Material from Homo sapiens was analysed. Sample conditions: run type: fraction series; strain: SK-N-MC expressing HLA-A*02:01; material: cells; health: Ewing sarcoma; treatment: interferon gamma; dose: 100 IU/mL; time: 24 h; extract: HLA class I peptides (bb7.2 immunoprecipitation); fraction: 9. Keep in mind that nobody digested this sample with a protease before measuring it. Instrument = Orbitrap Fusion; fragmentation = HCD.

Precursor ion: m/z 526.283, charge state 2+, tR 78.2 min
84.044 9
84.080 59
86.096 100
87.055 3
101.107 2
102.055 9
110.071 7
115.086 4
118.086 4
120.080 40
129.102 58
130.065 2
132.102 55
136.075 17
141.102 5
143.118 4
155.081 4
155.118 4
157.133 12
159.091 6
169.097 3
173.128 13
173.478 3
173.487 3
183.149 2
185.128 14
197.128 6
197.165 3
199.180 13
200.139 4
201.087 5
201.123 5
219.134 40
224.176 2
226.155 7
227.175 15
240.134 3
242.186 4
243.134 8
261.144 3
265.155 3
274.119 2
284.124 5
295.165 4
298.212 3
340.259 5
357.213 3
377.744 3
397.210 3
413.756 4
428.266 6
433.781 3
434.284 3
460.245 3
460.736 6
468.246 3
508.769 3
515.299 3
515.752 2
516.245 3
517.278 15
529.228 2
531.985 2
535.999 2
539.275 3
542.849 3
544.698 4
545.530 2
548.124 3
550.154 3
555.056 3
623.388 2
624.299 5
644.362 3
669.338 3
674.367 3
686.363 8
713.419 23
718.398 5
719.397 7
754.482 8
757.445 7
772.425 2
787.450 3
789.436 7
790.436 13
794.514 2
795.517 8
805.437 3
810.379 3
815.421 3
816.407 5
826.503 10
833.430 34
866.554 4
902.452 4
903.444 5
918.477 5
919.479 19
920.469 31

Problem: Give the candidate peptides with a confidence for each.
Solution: KLWSNGFSL (almost certain)

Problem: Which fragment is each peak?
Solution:
84.080	imm. K-NH3
86.096	imm. L/I
87.055	imm. N
101.107	a(1)
120.080	imm. F
132.102	y(1)
159.091	imm. W
201.123	y(2)-H2O
219.134	y(2)
224.176	b(2)-H2O
242.186	b(2)
274.119	int(WS)
428.266	b(3)
460.736	b(8)^2
515.299	b(4)
517.278	p-H2O^2
624.299	y(6)
669.338	b(6)-NH3
686.363	b(6)
805.437	a(7)
810.379	y(7)
815.421	b(7)-H2O
816.407	b(7)-NH3
833.430	b(7)
902.452	b(8)-H2O
903.444	b(8)-NH3
920.469	b(8)

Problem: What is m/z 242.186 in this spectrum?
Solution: Peak m/z 242.186 -> b(2): the first 2 residues (KL), charge 1+.

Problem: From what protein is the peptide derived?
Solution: UBX domain-containing protein 2B (UBXN2B, Q14CS0), residues 147 to 155.